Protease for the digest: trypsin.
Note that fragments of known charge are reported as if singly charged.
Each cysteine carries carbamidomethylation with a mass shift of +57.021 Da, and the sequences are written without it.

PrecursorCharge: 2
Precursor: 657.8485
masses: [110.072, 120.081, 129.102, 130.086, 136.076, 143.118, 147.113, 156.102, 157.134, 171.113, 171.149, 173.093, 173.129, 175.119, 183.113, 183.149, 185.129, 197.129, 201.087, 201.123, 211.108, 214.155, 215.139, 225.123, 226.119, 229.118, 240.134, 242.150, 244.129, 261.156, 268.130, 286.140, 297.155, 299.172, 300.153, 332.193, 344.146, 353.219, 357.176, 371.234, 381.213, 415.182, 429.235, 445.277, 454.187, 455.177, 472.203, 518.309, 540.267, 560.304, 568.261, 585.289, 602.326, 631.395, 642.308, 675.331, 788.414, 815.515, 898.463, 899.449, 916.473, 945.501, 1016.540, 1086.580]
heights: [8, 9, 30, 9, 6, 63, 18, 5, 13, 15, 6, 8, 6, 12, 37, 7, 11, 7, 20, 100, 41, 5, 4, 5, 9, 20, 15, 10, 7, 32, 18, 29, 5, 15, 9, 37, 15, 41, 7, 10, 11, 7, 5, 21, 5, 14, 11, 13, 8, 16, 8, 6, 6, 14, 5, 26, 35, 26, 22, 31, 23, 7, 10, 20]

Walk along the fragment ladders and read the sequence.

The neutral mass is 1313.682 Da for the 2+ precursor at m/z 657.8485.

With water plus a proton (19.018) as the starting point, the y ladder from the C-terminus reads:
y1 147.113: +128.095 = K
y2 261.156: +114.043 = N
y3 332.193: +71.037 = A
y4 445.277: +113.084 = L/I
y5 560.304: +115.027 = D
y6 675.331: +115.027 = D
y7 788.414: +113.083 = L/I
y8 916.473: +128.059 = Q
y10 1086.580: +170.107 = perhaps A + V, or G + L/I (order unknown)
Spacing between the final y ion and MH+: 228.11 = perhaps D + L/I, or E + V, or M + P (order unknown)

Take a proton (1.007) as the start and read the b series from the N-terminus:
b2 229.118: +228.111 = perhaps D + L/I, or E + V, or M + P (order unknown)
b3 286.140: +57.022 = G

The complement of y 916.473 lies 113.08 from b 286.140: L/I

Putting the steps together: [gap 228.111]GLQLDDLANK. This is not a full sequence. Read L as L or I.

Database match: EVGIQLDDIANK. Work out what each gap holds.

228.111 Da is EV, whose residues add up to 228.111.
Calculated mass 1313.683 Da; observed 1313.682 Da.

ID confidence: confident
Peak annotations:
- y1-H2O, 129.102
- y1-NH3, 130.086
- GI-CO internal, 143.118
- y1, 147.113
- IA-CO internal, 157.134
- GI internal, 171.113
- IA internal, 185.129
- a2, 201.123
- b2-H2O, 211.108
- IQ-CO internal, 214.155
- b2, 229.118
- IQ internal, 242.150
- y2-NH3, 244.129
- y2, 261.156
- b3-H2O, 268.130
- b3, 286.140
- GIQ internal, 299.172
- DIA internal, 300.153
- y3, 332.193
- LDD internal, 344.146
- QLD internal, 357.176
- b4-H2O, 381.213
- DDIA internal, 415.182
- y4, 445.277
- QLDD internal, 472.203
- y5, 560.304
- y6, 675.331
- y7, 788.414
- y8-H2O, 898.463
- y8-NH3, 899.449
- y8, 916.473
- y10, 1086.580